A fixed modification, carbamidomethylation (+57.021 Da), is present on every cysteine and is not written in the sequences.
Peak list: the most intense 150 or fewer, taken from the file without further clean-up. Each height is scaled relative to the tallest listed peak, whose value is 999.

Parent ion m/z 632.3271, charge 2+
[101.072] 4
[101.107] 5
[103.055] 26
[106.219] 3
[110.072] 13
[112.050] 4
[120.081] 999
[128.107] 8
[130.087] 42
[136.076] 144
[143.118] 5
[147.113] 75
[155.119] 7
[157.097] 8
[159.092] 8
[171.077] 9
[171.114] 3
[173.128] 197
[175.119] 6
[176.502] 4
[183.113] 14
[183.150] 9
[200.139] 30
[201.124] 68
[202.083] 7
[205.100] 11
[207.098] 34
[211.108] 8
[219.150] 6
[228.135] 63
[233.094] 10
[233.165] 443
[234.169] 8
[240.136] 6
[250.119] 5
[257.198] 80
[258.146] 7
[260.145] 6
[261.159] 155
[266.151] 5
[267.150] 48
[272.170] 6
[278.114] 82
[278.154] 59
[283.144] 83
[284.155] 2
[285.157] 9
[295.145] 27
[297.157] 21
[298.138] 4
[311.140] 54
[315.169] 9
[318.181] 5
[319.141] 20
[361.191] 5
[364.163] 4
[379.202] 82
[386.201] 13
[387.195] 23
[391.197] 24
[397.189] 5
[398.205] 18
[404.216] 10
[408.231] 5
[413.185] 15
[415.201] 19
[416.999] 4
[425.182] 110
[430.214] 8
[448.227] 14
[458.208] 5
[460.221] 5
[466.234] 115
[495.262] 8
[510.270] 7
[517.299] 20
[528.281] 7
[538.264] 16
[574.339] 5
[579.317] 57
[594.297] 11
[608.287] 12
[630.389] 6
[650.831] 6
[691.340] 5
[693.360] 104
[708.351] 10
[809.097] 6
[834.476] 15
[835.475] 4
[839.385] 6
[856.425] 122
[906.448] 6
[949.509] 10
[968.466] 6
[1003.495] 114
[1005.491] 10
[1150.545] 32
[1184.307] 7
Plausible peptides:
- LFFYNLSTMK: 99%
PTMs: none
Elemental formula: C61H90N12O15S
Monoisotopic mass: 1262.6369 Da
Precursor mass error: +2.1 ppm
Matched intensity: 84%
Cleavages seen: 8 of 9
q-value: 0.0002
Protein match: Peptidase S9 prolyl oligopeptidase (TPE_0725, S6A342)
Location: 176-185
Order not fixed by the main ion series: L1-F2
Fragment matches: 120.08 [immonium F], 233.17 [a2+], 173.13 [int LS-CO], 261.16 [b2+], 136.08 [immonium Y], 856.43 [y7+], 466.23 [y4+], 1003.50 [y8+], 425.18 [int FYN], 693.36 [y6+], 283.14 [int FY-CO], 278.11 [int YN], 379.20 [y3+], 147.11 [y1+], 201.12 [int LS], 228.14 [int NL], 278.15 [y2+], 579.32 [y5+], 311.14 [int FY], 267.15 [int FF-CO], 130.09 [y1-NH3+], 200.14 [int NL-CO], 295.15 [int FF], 391.20 [int YNL], 297.16 [int NLS-H2O], 538.26 [int FYNL], 448.23 [y4-H2O+], 183.11 [int LS-H2O], 205.10 [int TM-CO], 233.09 [int TM], 315.17 [int NLS], 234.17 [a2+ isotope], 260.15 [y2-H2O+], 250.12 [int YN-CO], 408.23 [b3+], 458.21 [int FFY], 361.19 [y3-H2O+], 101.11 [immonium K]

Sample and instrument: Sample conditions: organism: Treponema pedis; material: cell pellet. Protein digestion was performed with trypsin. The mass spectrometer used for acquisition was Q Exactive.